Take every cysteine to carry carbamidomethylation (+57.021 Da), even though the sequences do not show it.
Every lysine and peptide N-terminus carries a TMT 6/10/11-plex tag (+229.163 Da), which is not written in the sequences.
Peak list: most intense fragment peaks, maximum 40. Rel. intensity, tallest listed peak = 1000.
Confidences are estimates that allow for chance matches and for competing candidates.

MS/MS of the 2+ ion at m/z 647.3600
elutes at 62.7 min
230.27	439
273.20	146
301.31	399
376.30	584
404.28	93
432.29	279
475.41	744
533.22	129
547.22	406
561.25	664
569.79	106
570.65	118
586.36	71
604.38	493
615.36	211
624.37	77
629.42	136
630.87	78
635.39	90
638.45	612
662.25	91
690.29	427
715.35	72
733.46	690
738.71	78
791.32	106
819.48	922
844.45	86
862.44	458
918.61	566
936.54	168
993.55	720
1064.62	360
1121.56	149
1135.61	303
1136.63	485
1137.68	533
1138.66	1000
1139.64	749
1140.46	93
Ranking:
  AMEEEVK: 99%
Mods: only the fixed ones
Formula: C50[13C]8H98N10[15N]2O18S
Monoisotopic mass: 1292.7052 Da
Precursor mass error: +0.2 ppm
Share of listed intensity explained: 59%
Order not shown by the fragments: none
Fragment matches:
* 376.30 = y1
* 475.41 = y2
* 604.38 = y3
* 733.46 = y4
* 862.44 = y5
* 993.55 = y6
* 301.31 = b1
* 432.29 = b2
* 561.25 = b3
* 690.29 = b4
* 819.48 = b5
* 918.61 = b6
* 586.36 = y3-H2O
* 715.35 = y4-H2O
* 844.45 = y5-H2O
* 273.20 = a1
* 404.28 = a2
* 533.22 = a3
* 791.32 = a5
* 638.45 = prec-H2O 2+

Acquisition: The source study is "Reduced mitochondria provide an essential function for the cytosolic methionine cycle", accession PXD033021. Organism(s): Paratrimastix pyriformis. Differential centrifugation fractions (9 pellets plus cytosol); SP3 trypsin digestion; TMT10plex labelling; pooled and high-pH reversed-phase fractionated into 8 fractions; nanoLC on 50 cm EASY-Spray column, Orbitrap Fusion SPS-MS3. Sample conditions: material: cells; tmt channels: differential centrifugation subcellular fractions (LOPIT). The protease here was trypsin. MS/MS on Orbitrap Fusion, fragmentation by CID. Fragments were measured at unit resolution, so match them within 0.5 m/z.